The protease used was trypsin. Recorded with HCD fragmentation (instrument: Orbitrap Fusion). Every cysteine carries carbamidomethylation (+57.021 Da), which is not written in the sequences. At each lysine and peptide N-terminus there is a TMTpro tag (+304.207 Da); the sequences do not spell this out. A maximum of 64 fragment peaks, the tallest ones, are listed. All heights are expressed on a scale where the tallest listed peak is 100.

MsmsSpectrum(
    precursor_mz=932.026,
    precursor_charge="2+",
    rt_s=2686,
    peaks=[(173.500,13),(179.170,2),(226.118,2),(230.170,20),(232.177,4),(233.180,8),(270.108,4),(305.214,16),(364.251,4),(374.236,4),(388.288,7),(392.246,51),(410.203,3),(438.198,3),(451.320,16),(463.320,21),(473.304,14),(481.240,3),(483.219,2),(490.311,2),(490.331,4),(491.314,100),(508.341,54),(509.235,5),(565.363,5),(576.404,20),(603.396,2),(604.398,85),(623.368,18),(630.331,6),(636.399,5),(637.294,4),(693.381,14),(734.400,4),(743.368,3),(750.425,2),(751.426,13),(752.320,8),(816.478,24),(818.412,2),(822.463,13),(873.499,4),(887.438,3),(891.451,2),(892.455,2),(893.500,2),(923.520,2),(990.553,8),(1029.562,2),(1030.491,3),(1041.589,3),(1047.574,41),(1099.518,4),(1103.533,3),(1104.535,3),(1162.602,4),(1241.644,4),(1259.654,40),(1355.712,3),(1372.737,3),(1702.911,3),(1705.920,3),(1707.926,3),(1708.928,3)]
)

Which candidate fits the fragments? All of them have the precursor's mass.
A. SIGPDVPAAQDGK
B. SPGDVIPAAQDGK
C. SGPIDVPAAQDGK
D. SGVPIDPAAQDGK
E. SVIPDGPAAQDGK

E, SVIPDGPAAQDGK. Number of matched b and y ions: 11 for A, 11 for B, 11 for C, 11 for D and 19 for E.

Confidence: 0.99
Matched peaks: 451.320 [y1]; 508.341 [y2]; 623.368 [y3]; 751.426 [y4]; 822.463 [y5]; 893.500 [y6]; 990.553 [y7]; 1047.574 [y8]; 1162.602 [y9]; 1259.654 [y10]; 630.331 [y10++]; 1372.737 [y11]; 392.246 [b1]; 491.314 [b2]; 604.398 [b3]; 816.478 [b5]; 873.499 [b6]; 1041.589 [b8]; 1355.712 [b11]; 490.331 [y2-H2O]; 734.400 [y4-NH3]; 1029.562 [y8-H2O]; 1241.644 [y10-H2O]; 473.304 [b2-H2O]; 364.251 [a1]; 463.320 [a2]; 576.404 [a3]; 923.520 [p-NH3++]; 226.118 [GPA internal]; 270.108 [PDG internal]; 438.198 [PDGPA internal]; 483.219 [PAAQD internal]; 509.235 [PDGPAA internal]; 305.214 [cleaved tag]